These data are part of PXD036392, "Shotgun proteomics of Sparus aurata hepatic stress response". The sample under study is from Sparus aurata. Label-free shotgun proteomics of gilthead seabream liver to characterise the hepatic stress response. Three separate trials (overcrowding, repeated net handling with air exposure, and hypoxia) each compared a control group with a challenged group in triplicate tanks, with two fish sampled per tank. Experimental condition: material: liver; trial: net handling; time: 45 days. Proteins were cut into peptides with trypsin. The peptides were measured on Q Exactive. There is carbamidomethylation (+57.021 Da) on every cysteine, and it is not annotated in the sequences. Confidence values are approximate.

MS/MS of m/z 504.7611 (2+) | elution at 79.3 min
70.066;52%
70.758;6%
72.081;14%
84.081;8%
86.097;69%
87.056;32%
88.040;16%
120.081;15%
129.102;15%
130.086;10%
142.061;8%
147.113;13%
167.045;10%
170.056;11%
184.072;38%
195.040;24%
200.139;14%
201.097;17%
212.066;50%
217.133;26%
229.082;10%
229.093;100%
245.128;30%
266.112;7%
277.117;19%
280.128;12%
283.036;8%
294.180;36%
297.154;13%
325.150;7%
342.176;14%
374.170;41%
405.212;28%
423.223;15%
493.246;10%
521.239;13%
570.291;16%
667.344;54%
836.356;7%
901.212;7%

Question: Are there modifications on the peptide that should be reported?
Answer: The answer is no.

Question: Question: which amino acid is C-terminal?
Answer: K, that is, lysine.

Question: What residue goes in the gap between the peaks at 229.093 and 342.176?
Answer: Spacing 113.083 -> leucine or isoleucine (L/I), residue mass 113.084.

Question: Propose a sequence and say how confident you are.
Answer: NNIPFEFK
ID confidence: confident, 99%
Runners-up: none

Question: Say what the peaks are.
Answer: 70.066 (Imm-P); 84.081 (Imm-K-NH3); 86.097 (Imm-L/I); 87.056 (a1); 120.081 (Imm-F); 129.102 (y1-H2O); 130.086 (y1-NH3); 147.113 (y1); 201.097 (a2); 212.066 (b2-NH3); 217.133 (PF-CO internal); 229.093 (b2); 245.128 (PF internal); 277.117 (FE internal); 294.180 (y2); 325.150 (b3-NH3); 342.176 (b3); 374.170 (PFE internal); 405.212 (y3-H2O); 423.223 (y3); 521.239 (PFEF internal); 570.291 (y4); 667.344 (y5)

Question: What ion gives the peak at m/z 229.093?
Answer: At m/z 229.093 the ion is b2, which denotes the first 2 residues (NN), charge 1+.

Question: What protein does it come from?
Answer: glutathione transferase (gstt1b, A0A671UWT7), residues 24 to 31.

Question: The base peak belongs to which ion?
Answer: Ion b2 is the peak at m/z 229.093: the first 2 residues (NN), charge 1+.

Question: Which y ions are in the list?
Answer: y1, y2, y3, y4 and y5.